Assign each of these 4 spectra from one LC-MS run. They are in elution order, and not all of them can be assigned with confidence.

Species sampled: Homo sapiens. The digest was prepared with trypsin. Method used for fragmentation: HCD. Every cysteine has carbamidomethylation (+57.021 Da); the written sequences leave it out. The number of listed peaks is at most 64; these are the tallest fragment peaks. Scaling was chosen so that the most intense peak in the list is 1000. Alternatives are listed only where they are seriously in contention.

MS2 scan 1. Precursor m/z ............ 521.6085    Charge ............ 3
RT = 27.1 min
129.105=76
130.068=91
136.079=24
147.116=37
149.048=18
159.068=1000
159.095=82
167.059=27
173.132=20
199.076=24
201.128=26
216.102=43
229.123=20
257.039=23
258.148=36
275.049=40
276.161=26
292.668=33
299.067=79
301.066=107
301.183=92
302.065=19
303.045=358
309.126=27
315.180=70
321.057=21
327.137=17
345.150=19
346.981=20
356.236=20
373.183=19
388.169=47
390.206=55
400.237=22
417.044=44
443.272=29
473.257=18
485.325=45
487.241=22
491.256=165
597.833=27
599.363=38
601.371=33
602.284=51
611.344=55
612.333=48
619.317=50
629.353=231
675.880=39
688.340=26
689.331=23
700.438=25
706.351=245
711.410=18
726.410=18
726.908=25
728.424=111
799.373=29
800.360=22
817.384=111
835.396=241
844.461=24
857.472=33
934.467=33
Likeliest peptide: KINSWVESKTNEK 60%
Fragment assignments: 130.068 = y2-NH3^2; 258.148 = y2-H2O; 315.180 = b5^2; 356.236 = b3; 934.467 = y8

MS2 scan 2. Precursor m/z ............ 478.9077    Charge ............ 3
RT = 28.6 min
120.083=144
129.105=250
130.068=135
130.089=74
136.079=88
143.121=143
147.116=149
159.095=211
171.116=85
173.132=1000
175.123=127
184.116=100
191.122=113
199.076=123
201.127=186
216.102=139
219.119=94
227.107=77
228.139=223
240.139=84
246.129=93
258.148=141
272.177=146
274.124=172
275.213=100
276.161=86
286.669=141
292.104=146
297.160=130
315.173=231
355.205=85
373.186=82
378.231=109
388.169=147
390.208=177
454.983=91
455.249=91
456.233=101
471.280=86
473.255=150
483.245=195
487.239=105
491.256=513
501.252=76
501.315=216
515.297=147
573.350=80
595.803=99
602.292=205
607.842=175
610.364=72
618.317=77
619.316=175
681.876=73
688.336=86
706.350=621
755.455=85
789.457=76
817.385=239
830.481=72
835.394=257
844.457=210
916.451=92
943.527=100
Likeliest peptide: INSWVESKTNEK 60%
Fragment assignments: 130.068 = y2-NH3^2; 147.116 = y1; 228.139 = b2; 246.129 = y4^2; 258.148 = y2-H2O; 297.160 = b3-H2O; 501.252 = b4

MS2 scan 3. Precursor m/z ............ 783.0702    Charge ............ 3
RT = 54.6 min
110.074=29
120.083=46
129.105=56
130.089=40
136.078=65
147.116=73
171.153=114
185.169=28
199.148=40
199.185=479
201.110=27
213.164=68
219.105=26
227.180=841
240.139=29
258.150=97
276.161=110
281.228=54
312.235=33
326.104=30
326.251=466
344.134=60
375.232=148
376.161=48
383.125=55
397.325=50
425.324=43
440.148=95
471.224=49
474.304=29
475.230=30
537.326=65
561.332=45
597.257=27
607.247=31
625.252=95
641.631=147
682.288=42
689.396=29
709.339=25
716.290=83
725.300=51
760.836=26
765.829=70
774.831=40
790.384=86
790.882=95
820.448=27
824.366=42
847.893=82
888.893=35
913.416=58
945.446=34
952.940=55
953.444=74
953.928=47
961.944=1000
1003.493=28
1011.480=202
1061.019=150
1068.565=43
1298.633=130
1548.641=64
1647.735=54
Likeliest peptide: LLVVPMDGSHWFTM[Oxidation]RSVVEK 90%
Precursor mass error: +1.0 ppm | From protein: UDP-glucuronosyltransferase 1A9 (UGT1A9, O60656) | Position in protein: 28-47 | Order not fixed by the main ion series: G8-H10, W11-R15, S16-V18, E19-K20
Fragment assignments: 110.074 = immonium H; 120.083 = immonium F; 258.150 = y2-H2O; 276.161 = y2; 561.332 = y5; 790.384 = y13^2; 790.882 = y13^2 isotope; 847.893 = y14^2; 913.416 = y15^2; 952.940 = y16-H2O^2; 953.444 = y16-NH3^2; 961.944 = y16^2; 1011.480 = y17^2; 1061.019 = y18^2; 1298.633 = y10

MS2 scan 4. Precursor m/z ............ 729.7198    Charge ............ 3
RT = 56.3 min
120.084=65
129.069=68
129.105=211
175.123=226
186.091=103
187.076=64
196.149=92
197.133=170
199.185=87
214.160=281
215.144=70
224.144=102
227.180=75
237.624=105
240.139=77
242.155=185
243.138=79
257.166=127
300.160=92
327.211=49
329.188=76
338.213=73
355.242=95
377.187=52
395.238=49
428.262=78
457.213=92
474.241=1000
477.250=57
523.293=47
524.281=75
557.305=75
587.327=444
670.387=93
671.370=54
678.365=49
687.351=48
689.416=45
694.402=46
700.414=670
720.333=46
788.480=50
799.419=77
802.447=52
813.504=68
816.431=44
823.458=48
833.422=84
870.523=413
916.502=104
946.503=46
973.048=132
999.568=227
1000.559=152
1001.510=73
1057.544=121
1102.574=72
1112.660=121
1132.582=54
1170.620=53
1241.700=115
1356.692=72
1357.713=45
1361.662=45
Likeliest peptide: QLLGEFEKELEGILLPSDR with an M+1 precursor 60%
Fragment assignments: 120.084 = immonium F; 338.213 = b3-NH3; 457.213 = y4-NH3; 523.293 = b5-H2O; 524.281 = b5-NH3; 687.351 = b12^2; 823.458 = y14^2; 1170.620 = b10-NH3; 1356.692 = b12-NH3